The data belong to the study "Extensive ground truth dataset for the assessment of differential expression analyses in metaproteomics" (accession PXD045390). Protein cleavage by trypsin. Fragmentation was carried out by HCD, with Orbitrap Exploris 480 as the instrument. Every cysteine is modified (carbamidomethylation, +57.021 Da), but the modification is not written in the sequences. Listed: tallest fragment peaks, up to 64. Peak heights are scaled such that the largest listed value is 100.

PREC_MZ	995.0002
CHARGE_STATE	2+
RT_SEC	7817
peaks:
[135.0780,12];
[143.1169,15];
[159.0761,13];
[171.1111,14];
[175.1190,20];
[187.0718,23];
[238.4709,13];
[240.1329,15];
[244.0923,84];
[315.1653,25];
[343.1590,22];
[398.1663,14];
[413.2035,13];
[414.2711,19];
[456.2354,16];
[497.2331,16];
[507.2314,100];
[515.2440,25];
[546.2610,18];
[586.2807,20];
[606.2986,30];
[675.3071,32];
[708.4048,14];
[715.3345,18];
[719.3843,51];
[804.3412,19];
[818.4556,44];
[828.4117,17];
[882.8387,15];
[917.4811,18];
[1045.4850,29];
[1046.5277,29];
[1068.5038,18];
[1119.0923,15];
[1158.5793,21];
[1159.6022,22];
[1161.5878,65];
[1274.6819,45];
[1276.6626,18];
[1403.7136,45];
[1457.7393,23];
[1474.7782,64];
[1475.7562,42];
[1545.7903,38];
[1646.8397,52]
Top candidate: DAGVTAAEIDEVVLVGGMSR
Reliability: 99%
Precursor mass error: -1.3 ppm
Share of listed intensity explained: 65%
Neutral mass: 1987.986 Da
Order not shown by the fragments: D1-A2, D10-V12, G16-S19
Fragment annotation:
* 507.2314 = y5
* 244.0923 = b3
* 1161.5878 = y11
* 1474.7782 = y14
* 1646.8397 = y16
* 719.3843 = y7
* 1274.6819 = y12
* 1403.7136 = y13
* 818.4556 = y8
* 1545.7903 = y15
* 606.2986 = y6
* 315.1653 = a4
* 515.2440 = b6
* 1457.7393 = y14-NH3
* 187.0718 = b2
* 343.1590 = b4
* 175.1190 = y1
* 586.2807 = b7
* 715.3345 = b8
* 828.4117 = b9
* 497.2331 = b6-H2O
* 159.0761 = a2
Likely interfering peptide: AVSITTAPSVAAVDEIADLLQLEEENQR/3 at m/z 994.85, with b2 171.1111, y4 546.2610, y5 675.3071, y6 804.3412, y8 1045.4850, y9 1158.5793